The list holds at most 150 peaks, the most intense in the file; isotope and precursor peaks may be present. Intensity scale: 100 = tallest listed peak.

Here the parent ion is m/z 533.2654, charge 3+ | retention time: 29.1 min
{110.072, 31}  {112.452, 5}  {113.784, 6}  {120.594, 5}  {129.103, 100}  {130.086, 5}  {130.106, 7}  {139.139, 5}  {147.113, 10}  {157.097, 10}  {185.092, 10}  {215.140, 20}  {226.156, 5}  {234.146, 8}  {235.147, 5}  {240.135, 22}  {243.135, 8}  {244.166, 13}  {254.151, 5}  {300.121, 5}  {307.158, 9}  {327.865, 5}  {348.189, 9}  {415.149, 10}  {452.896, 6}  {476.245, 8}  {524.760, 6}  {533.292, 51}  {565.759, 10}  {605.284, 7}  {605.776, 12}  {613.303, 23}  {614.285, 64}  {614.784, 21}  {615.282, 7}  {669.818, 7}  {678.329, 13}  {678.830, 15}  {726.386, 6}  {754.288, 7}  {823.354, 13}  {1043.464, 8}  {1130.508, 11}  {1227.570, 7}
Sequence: LEKPSDDSIHQNSK
Certainty: almost certain
Modifications: none; Precursor error: +0.0 ppm; Explained intensity: 75%; Cleavages seen: 10 of 13; Neutral mass: 1596.774 Da
Peak annotations: {"147.113": "y1+ +K", "234.146": "y2+ +S", "348.189": "y3+ +N", "476.245": "y4+ +Q", "613.303": "y5+ +H", "307.158": "y5++", "726.386": "y6+ +I", "1043.464": "y9+ +DDS", "1130.508": "y10+ +S", "565.759": "y10++", "1227.570": "y11+ +P", "614.285": "y11++", "678.329": "y12++ +K", "243.135": "b2+ +LE", "129.103": "y1-H2O+", "130.086": "y1-NH3+", "605.284": "y11-H2O++", "605.776": "y11-NH3++", "669.818": "y12-NH3++", "215.140": "a2+", "157.097": "PS-CO internal", "185.092": "PS internal", "226.156": "KP internal", "300.121": "PSD internal", "415.149": "PSDD internal", "110.072": "imm. H", "130.106": "y1-H2O+ 13C", "614.784": "y11++ 13C", "615.282": "y11++ 13C2", "678.830": "y12++ 13C"}

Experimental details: Proteins were subjected to digestion with trypsin. Fragmentation = HCD.